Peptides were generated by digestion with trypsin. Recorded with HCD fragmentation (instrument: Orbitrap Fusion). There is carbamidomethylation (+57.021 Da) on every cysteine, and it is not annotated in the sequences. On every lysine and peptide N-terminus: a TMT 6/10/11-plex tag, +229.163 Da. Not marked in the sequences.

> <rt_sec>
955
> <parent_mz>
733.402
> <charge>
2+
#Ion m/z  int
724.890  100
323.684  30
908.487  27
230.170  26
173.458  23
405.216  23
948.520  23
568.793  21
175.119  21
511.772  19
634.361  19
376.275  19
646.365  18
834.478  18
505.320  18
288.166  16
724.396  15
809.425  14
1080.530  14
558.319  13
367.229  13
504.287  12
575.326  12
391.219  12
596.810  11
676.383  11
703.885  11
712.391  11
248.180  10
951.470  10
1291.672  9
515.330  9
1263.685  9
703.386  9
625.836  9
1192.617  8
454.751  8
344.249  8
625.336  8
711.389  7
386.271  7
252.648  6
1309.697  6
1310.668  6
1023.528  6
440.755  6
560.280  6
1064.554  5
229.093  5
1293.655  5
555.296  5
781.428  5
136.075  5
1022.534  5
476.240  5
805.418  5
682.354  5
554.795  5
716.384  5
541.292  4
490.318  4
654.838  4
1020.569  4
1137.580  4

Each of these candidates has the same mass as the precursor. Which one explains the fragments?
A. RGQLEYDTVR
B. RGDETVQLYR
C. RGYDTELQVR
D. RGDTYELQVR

Result: D, RGDTYELQVR.

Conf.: 99%
Assigned peaks: 724.890 -> precursor-NH3++, 908.487 -> y7, 230.170 -> cleaved tag, 175.119 -> y1, 724.396 -> precursor-H2O++, 1080.530 -> y9, 558.319 -> b3, 596.810 -> b8++, 951.470 -> b6, 1291.672 -> b9, 515.330 -> y4, 1263.685 -> a9, 1192.617 -> b8, 454.751 -> y7++, 386.271 -> b1, 1064.554 -> b7, 136.075 -> Y immonium, 476.240 -> b6++, 541.292 -> b3-NH3